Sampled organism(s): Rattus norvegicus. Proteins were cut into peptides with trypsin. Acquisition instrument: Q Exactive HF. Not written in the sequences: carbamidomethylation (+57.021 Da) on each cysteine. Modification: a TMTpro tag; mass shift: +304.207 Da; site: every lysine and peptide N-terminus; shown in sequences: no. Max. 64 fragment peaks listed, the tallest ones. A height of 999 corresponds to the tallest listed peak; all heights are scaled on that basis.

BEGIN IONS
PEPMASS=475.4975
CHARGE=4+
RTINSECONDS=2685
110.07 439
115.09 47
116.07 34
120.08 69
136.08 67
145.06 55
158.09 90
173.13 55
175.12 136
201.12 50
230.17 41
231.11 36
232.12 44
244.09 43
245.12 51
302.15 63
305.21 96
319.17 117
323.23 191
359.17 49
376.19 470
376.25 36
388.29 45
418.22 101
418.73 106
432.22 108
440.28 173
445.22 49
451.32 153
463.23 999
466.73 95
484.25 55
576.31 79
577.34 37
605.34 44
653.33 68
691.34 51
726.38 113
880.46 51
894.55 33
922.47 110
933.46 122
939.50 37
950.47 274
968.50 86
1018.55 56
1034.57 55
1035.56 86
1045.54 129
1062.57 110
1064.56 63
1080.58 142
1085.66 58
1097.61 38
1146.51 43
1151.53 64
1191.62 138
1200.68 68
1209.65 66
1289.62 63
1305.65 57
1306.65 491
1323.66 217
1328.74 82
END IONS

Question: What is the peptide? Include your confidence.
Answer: QFYHSIQDLSGGSR (near certain, 99%)

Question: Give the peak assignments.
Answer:
immonium H	110.07
immonium F	120.08
immonium Y	136.08
internal SG	145.06
y(1)-NH3	158.09
internal SI-CO	173.13
y(1)	175.12
internal SI	201.12
y(5)++	232.12
internal QD	244.09
y(2)-NH3	245.12
y(3)-NH3	302.15
cleaved tag	305.21
y(3)	319.17
y(4)-NH3	359.17
y(4)	376.19
b(4)-NH3++	432.22
y(5)-H2O	445.22
y(5)	463.23
b(5)++	484.25
y(6)	576.31
b(8)-H2O++	653.33
y(7)	691.34
b(3)-NH3	726.38
b(4)	880.46
b(5)-NH3	950.47
b(6)-H2O	1062.57
b(6)	1080.58
b(7)-NH3	1191.62
b(8)-H2O	1305.65
b(8)-NH3	1306.65
b(8)	1323.66